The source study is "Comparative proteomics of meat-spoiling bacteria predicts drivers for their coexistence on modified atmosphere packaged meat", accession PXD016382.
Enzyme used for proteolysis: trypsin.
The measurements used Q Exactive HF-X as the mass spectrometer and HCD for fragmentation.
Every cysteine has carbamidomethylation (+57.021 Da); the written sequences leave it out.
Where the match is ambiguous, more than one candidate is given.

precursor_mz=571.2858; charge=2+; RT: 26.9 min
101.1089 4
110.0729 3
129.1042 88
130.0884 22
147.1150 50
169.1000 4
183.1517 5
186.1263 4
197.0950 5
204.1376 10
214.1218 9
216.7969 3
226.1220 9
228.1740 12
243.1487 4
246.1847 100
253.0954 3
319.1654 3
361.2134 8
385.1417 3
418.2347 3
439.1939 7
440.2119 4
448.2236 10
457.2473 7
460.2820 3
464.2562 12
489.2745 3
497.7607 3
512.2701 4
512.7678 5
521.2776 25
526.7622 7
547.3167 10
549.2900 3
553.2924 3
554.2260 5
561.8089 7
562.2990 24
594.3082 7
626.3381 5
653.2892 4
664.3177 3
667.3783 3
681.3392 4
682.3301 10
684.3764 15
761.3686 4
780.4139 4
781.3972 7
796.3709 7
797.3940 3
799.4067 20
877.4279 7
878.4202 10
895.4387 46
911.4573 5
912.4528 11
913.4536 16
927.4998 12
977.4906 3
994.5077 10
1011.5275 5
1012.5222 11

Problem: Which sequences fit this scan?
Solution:
* EGDTIHAVDGK - 99%

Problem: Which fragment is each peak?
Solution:
- 101.1089: immonium K
- 110.0729: immonium H
- 129.1042: y1-18
- 130.0884: y1-17
- 147.1150: y1
- 186.1263: y2-18
- 204.1376: y2
- 319.1654: y3
- 361.2134: y7-18(2+)
- 385.1417: b4-18
- 418.2347: y4
- 489.2745: y5
- 497.7607: y10-18(2+)
- 626.3381: y6
- 994.5077: y10-18
- 1012.5222: y10

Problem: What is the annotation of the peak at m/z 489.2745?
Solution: The ion observed at m/z 489.2745 is y5. It represents the last 5 residues (AVDGK), charge 1+.

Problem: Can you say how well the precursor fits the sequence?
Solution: The error is +13.9 ppm, given a calculated m/z of 571.2778.

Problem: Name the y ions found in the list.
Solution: y1, y2, y3, y4, y5, y6 and y10.

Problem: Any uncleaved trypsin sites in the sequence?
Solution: Missed cleavages: none.